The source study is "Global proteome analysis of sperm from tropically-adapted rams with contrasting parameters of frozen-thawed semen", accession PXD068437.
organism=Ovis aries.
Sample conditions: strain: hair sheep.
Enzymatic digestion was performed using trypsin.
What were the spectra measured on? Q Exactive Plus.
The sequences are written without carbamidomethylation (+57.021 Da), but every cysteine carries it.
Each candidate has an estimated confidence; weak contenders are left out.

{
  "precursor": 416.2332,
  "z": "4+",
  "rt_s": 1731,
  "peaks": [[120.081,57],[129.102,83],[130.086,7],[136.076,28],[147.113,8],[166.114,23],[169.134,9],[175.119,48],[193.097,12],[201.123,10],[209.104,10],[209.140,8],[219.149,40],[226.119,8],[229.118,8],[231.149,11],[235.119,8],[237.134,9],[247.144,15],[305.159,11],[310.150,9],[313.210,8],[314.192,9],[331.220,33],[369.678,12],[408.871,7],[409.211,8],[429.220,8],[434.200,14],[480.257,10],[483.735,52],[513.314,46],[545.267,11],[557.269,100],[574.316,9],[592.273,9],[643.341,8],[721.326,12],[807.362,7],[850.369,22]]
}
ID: ATAHVPQASGTKPQLR
Confidence in the match: 60%
Precursor neutral mass: 1660.904 Da
Annotated peaks:
  175.119 y1
  513.314 y4
  480.257 b5
  226.119 b3-H2O